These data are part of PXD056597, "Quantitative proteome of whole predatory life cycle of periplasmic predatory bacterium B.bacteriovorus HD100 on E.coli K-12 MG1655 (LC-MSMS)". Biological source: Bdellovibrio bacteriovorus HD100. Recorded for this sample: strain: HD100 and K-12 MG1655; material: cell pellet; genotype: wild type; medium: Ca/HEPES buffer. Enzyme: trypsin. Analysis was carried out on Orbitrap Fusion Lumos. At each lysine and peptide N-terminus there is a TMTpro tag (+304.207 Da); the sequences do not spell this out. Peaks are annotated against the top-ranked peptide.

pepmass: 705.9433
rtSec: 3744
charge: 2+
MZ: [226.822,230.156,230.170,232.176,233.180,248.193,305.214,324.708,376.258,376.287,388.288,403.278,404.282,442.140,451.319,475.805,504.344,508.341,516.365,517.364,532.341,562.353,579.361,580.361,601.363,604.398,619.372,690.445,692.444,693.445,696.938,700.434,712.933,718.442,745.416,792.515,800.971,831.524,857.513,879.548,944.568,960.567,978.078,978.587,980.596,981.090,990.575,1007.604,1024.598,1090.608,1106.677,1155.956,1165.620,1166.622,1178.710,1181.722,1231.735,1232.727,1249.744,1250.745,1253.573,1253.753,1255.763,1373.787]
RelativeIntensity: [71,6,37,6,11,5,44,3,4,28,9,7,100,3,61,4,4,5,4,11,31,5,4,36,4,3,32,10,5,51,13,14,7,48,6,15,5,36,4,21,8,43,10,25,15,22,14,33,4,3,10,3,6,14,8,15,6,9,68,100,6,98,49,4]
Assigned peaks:
404.282: b(1)
451.319: y(1)
693.445: y(3)
718.442: b(4)
305.214: cleaved tag
960.567: b(6)
831.524: b(5)
580.361: y(2)
1007.604: y(6)
619.372: b(3)
532.341: b(2)
376.287: a(1)
879.548: y(5)
792.515: y(4)
700.434: b(4)-H2O
990.575: y(6)-NH3
696.938: prec-H2O²⁺
690.445: a(4)
562.353: y(2)-H2O
601.363: b(3)-H2O
504.344: a(2)
Proposed peptide: VQSVLEK (99%)
Mods: only the fixed ones; Calculated monoisotopic mass: 1409.8739 Da; Cleavages seen: 6 of 6; Taxon: Bdellovibrio bacteriovorus; Precursor neutral mass: 1409.872 Da; Order not fixed by the main ion series: none